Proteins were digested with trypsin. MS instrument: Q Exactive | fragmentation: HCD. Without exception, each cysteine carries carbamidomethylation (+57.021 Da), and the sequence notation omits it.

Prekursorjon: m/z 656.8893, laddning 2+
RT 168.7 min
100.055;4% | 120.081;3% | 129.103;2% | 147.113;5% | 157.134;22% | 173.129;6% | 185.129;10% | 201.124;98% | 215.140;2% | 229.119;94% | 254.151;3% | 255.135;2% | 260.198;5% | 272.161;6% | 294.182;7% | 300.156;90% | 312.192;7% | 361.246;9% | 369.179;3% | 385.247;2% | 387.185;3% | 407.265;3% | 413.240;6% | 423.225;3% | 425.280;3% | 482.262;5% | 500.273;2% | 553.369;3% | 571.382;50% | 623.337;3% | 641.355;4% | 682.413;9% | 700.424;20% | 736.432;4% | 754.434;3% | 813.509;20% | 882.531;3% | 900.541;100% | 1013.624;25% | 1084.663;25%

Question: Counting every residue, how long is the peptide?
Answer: It has 12 residues.

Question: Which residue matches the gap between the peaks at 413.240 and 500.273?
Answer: They sit 87.033 apart, and that matches serine (S) (residue mass 87.032).

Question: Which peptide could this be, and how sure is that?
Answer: DIAISIEPLTIK (firm)

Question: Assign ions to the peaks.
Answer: y1 (147.113), y2 (260.198), y3 (361.246), y5 (571.382), y6 (700.424), y7 (813.509), y8 (900.541), y9 (1013.624), y10 (1084.663), b2 (229.119), b3 (300.156), b4 (413.240), b5 (500.273), y1-18 (129.103), y5-18 (553.369), y6-18 (682.413), y8-18 (882.531), b5-18 (482.262), a2 (201.124), a3 (272.161), a4 (385.247), IA-28 internal (157.134), IA internal (185.129), LT internal (215.140), PLT-18 internal (294.182), PLT internal (312.192), PLTI internal (425.280)